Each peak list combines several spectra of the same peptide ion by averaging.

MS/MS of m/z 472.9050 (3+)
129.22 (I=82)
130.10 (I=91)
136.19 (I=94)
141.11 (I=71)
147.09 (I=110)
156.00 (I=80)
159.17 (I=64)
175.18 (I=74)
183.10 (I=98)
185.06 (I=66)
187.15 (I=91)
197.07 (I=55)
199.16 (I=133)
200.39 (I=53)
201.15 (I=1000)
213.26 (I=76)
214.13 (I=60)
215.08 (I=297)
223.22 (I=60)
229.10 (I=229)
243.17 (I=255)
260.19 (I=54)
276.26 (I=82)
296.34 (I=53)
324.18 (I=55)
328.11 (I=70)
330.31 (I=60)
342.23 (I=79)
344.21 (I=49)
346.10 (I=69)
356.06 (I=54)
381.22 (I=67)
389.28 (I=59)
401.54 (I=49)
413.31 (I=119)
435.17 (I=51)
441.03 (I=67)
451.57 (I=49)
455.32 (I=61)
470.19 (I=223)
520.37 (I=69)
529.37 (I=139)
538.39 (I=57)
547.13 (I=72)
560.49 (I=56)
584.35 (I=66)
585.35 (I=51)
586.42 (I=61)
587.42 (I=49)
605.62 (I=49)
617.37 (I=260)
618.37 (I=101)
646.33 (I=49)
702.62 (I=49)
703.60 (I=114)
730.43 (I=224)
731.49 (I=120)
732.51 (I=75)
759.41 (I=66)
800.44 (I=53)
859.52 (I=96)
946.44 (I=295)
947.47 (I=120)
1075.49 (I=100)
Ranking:
1) DLIESELFGHEK 0.99
Calculated monoisotopic mass: 1415.6933 Da | Share of listed intensity explained: 50% | Bonds covered: 10 of 11 | Organism: Escherichia coli | Residues whose order the peaks leave open: D1-L2
Assigned peaks:
130.10: y1-NH3
147.09: y1
201.15: a2
229.10: b2
276.26: y2
324.18: b3-H2O
342.23: b3
344.21: b6++
413.31: y3
470.19: y4
529.37: y9-H2O++
538.39: y9++
617.37: y5
618.37: y5 M+1
730.43: y6
731.49: y6 M+1
800.44: b7
859.52: y7
946.44: y8
1075.49: y9

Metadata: Sample origin: Escherichia coli. Fragmentation mode: HCD. Fragment tolerance: 0.5 m/z.